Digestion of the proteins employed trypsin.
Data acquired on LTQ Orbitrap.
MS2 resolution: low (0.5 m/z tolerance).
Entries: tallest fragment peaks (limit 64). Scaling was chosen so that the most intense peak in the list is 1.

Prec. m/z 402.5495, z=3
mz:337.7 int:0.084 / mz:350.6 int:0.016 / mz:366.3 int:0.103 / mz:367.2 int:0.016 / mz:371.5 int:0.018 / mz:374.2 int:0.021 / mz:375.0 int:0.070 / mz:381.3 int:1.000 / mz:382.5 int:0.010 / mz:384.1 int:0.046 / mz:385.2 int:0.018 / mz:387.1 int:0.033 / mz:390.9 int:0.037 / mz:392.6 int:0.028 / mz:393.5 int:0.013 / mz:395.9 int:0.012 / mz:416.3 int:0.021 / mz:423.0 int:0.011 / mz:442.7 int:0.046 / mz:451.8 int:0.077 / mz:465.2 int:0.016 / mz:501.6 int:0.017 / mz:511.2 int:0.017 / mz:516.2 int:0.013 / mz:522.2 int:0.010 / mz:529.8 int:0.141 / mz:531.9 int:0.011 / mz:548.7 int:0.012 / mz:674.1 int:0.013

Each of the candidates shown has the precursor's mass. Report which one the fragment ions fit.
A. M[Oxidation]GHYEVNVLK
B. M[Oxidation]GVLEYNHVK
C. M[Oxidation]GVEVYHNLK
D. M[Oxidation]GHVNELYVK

Choose C, M[Oxidation]GVEVYHNLK.

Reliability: 99%
Annotated peaks: {"337.7": "y5^2+", "374.2": "y3", "387.1": "y6^2+", "442.7": "y7-H2O^2+", "451.8": "y7^2+", "529.8": "y9^2+"}